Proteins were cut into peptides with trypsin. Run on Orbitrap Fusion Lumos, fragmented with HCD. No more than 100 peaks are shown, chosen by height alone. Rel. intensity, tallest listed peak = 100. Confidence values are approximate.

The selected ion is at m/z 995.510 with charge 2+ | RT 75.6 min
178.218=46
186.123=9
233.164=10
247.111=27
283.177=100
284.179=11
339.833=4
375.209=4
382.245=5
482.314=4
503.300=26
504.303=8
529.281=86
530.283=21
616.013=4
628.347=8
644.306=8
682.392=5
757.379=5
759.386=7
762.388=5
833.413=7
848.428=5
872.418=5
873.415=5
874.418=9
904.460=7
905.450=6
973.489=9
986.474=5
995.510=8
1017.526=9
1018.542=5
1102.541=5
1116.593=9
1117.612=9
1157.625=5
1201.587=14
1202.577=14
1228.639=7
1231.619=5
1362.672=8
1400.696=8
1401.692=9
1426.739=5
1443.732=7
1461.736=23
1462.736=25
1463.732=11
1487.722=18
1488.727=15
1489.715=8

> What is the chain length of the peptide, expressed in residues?
Residues: 18.

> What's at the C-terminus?
M (methionine).

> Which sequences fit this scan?
FLK[GG]SGDAAIVDMVPGKPM [secure, 99%]

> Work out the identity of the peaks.
GK internal = 186.123 | a2+ = 233.164 | y2+ = 247.111 | PGK internal = 283.177 | PGK internal 13C = 284.179 | y3+ = 375.209 | VPGK internal = 382.245 | b3+ = 503.300 | b3+ 13C = 504.303 | y5+ = 529.281 | y5+ 13C = 530.283 | y6+ = 628.347 | y7+ = 759.386 | b6+ = 762.388 | b7+ = 833.413 | y8+ = 874.418 | b8+ = 904.460 | y9+ = 973.489 | precursor++ = 995.510 | b9+ = 1017.526 | b10+ = 1116.593 | y11+ = 1157.625 | y12+ = 1228.639 | b11+ = 1231.619 | b12+ = 1362.672 | y14+ = 1400.696 | y14+ 13C = 1401.692 | b13-H2O+ = 1443.732 | b13+ = 1461.736 | b13+ 13C = 1462.736 | b13+ 13C2 = 1463.732 | y15+ = 1487.722 | y15+ 13C = 1488.727

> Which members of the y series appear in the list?
y2, y3, y5, y6, y7, y8, y9, y11, y12, y14 and y15.

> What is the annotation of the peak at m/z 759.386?
Peak m/z 759.386 -> y7+: the last 7 residues (MVPGKPM), charge 1+.

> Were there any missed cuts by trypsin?
No.